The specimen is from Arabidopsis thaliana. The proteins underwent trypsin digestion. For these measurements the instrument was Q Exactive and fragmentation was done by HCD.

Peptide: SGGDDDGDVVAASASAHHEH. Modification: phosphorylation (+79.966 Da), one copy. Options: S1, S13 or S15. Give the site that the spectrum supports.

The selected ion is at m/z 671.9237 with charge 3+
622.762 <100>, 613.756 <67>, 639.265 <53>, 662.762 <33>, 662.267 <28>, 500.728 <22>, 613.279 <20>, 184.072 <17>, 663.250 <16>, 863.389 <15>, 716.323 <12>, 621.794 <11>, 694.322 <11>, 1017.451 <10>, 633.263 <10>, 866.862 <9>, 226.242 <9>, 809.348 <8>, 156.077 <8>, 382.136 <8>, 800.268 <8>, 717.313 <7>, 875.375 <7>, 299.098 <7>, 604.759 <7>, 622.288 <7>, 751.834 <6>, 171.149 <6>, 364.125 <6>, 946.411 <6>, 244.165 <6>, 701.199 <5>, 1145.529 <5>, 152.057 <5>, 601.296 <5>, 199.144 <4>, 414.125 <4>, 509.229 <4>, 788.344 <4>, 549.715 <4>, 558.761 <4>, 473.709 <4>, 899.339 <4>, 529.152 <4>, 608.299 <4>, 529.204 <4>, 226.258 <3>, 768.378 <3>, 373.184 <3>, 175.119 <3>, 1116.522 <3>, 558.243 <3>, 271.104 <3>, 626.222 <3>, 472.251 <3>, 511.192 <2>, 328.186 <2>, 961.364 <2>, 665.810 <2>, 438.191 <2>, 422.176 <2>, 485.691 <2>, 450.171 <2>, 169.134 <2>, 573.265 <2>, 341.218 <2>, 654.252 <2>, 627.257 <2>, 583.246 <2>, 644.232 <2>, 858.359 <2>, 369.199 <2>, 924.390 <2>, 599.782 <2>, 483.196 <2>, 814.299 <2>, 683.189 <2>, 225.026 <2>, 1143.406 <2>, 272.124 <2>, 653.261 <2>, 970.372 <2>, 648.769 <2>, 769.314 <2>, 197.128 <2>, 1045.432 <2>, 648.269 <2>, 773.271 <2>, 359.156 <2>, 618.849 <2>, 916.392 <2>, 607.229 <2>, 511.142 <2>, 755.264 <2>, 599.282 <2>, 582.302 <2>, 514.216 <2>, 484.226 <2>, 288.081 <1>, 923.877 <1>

Putting the modification on S1 matches y14 2+ at 694.322, y17 2+ at 866.862 and y10 at 1017.451; putting it on S13 does not. The ion evidence from y14 2+ at 694.322, y17 2+ at 866.862 and y10 at 1017.451 matches a modified S1 and not a modification on S15. The site of modification is S1; the peptide is S(ph)GGDDDGDVVAASASAHHEH.

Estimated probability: 99%
Ions assigned: 639.265 precursor-H3PO4 3+ | 184.072 b3-H3PO4 | 694.322 y14 2+ | 1017.451 y10 | 866.862 y17 2+ | 809.348 y16 2+ | 156.077 y1 | 800.268 b9-H3PO4 | 717.313 y6 | 875.375 y8 | 299.098 b4-H3PO4 | 751.834 y15 2+ | 946.411 y9 | 701.199 b8-H3PO4 | 414.125 b5-H3PO4 | 509.229 y10 2+ | 788.344 y7 | 558.761 y11 2+ | 473.709 y9 2+ | 899.339 b10-H3PO4 | 529.152 b6-H3PO4 | 608.299 y12 2+ | 1116.522 y11 | 665.810 y13 2+ | 438.191 y8 2+ | 422.176 y3 | 341.218 int(VVAA) | 225.026 b2 | 272.124 int(GDV) | 970.372 b11-H3PO4 | 359.156 y6 2+ | 288.081 int(GDD) | 923.877 y19 2+